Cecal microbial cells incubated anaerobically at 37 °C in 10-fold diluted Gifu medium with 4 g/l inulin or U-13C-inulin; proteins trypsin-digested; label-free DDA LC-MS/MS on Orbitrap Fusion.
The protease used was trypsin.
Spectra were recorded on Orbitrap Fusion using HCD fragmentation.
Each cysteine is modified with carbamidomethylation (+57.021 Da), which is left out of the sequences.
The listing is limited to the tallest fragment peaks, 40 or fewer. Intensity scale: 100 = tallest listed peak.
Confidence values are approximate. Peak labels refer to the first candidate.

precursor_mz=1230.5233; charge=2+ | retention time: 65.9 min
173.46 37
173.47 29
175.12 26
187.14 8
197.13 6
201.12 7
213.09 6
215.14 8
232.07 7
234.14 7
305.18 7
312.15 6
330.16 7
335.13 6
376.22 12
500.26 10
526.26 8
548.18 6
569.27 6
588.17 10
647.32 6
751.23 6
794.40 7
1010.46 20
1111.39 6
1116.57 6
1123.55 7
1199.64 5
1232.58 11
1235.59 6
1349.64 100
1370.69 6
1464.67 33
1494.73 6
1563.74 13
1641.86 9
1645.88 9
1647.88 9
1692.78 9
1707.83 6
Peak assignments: 175.12 [y1], 500.26 [y4], 647.32 [y5], 794.40 [y6], 1010.46 [y8], 1123.55 [y9], 1349.64 [y11], 1464.67 [y12], 1563.74 [y13], 1692.78 [y14], 232.07 [b2], 548.18 [b5], 1111.39 [b10], 588.17 [b6-NH3], 751.23 [b7-NH3], 201.12 [internal-IS], 213.09 [internal-DP], 312.15 [internal-VDP], 330.16 [internal-EIS], 335.13 [internal-NGY]
Peptide: ACSDNGYEVDPEISEFFSTHR
Probability correct: 0.99
PTMs: only the fixed ones
Elemental formula: C105H150N28O39S
Calculated monoisotopic mass: 2459.0336 Da
Error: -0.6 ppm
Share of listed intensity explained: 60%
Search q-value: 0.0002
Observed mass: 2459.032 Da
Stretches of unproven order: A1-C2, S3-N5, G6-Y7, P11-E12, S14-E15, S18-H20